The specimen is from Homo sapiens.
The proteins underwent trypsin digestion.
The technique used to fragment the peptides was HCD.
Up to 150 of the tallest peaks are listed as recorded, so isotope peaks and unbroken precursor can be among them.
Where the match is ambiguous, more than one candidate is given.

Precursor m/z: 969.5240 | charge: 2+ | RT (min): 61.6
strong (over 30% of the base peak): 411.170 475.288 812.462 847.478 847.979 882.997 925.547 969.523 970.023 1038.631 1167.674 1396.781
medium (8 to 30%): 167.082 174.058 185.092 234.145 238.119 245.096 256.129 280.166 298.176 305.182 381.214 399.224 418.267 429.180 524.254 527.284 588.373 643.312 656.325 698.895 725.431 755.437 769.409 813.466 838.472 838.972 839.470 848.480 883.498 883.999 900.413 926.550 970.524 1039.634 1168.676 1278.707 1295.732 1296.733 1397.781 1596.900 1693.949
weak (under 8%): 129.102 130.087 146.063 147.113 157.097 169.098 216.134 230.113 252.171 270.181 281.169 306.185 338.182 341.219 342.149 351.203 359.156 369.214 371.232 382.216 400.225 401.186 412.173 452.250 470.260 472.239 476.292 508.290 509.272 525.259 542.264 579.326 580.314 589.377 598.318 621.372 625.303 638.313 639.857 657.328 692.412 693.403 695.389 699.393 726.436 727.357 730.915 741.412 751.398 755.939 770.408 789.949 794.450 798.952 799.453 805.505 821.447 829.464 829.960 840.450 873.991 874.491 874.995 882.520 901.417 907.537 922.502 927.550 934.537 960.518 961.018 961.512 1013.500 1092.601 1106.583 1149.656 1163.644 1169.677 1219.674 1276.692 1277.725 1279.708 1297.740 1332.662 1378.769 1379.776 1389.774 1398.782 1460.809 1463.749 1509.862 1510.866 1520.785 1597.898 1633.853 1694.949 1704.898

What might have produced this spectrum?
(+42.01)-MAPSLTQEILSHLGLASK (secure, 99%)

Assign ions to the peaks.
* 847.478 = y16²⁺
* 847.979 = y16²⁺ 13C
* 812.462 = y8
* 969.523 = precursor²⁺
* 1396.781 = y13
* 925.547 = y9
* 475.288 = y5
* 970.023 = precursor²⁺ 13C
* 1038.631 = y10
* 882.997 = y17²⁺
* 1167.674 = y11
* 411.170 = b4-H2O
* 280.166 = int. PSL-H2O
* 725.431 = y7
* 1295.732 = y12
* 1397.781 = y13 13C
* 305.182 = y3
* 883.498 = y17²⁺ 13C
* 848.480 = y16²⁺ 13C2
* 588.373 = y6
* 399.224 = int. PSLT
* 524.254 = b5-H2O
* 234.145 = y2
* 174.058 = b1
* 185.092 = int. PS
* 656.325 = int. PSLTQE
* 926.550 = y9 13C
* 970.524 = precursor²⁺ 13C2
* 838.472 = y16-H2O²⁺
* 167.082 = int. PS-H2O
* 838.972 = y16-H2O²⁺ 13C
* 813.466 = y8 13C
* 1278.707 = y12-NH3
* 1168.676 = y11 13C
* 1296.733 = y12 13C
* 245.096 = b2
* 1039.634 = y10 13C
* 238.119 = int. APS-H2O
* 429.180 = b4
* 900.413 = b8
* 298.176 = int. PSL
* 698.895 = y13²⁺
* 643.312 = b6
* 527.284 = int. PSLTQ
* 883.999 = y17²⁺ 13C2
* 1693.949 = y16
* 755.437 = y14²⁺
* 256.129 = int. APS
* 839.470 = y16-H2O²⁺ 13C2
* 1596.900 = y15
* 418.267 = y4
* 342.149 = b3
* 1398.782 = y13 13C2
* 1694.949 = y16 13C
* 147.113 = y1
* 874.491 = y17-H2O²⁺ 13C
* 1279.708 = y12-NH3 13C
* 1149.656 = y11-H2O
* 476.292 = y5 13C
* 157.097 = int. PS-CO
* 146.063 = a1
* 726.436 = y7 13C
* 873.991 = y17-H2O²⁺
* 1509.862 = y14
* 699.393 = y13²⁺ 13C
* 472.239 = int. LTQE
* 129.102 = y1-H2O
* 1277.725 = y12-H2O
* 960.518 = precursor-H2O²⁺
* 359.156 = int. TQE
* 961.018 = precursor-H2O²⁺ 13C
* 755.939 = y14²⁺ 13C
* 589.377 = y6 13C
* 542.264 = b5
* 901.417 = b8 13C
* 798.952 = y15²⁺
* 1597.898 = y15 13C
* 1463.749 = b13
* 230.113 = int. TQ
* 1378.769 = y13-H2O
* 625.303 = b6-H2O
* 657.328 = int. PSLTQE 13C
* 1510.866 = y14 13C
* 874.995 = y17-H2O²⁺ 13C2
* 639.857 = y12-NH3²⁺
* 1297.740 = y12 13C2
* 412.173 = b4-H2O 13C
* 794.450 = y8-H2O
* 400.225 = int. PSLT 13C
* 216.134 = y2-H2O
* 799.453 = y15²⁺ 13C
* 525.259 = b5-H2O 13C
* 130.087 = y1-NH3
* 1379.776 = y13-H2O 13C
* 1633.853 = b15
* 927.550 = y9 13C2
* 1332.662 = b12-H2O
* 789.949 = y15-H2O²⁺
* 1013.500 = b9
* 1520.785 = b14
* 907.537 = y9-H2O
* 369.214 = int. APSL
* 1169.677 = y11 13C2
* 306.185 = y3 13C
* 281.169 = int. PSL-H2O 13C
* 401.186 = a4
* 961.512 = precursor-H2O²⁺ 13C2
* 1704.898 = b16
* 338.182 = int. LSH
* 169.098 = int. AP

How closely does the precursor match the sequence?
We calculate m/z 969.5219, so the error is +2.2 ppm.

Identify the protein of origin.
Annexin A9 (ANXA9, O76027), residues 8 to 25.

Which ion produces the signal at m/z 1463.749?
m/z 1463.749 = b13; the first 13 residues (MAPSLTQEILSHL), charge 1+.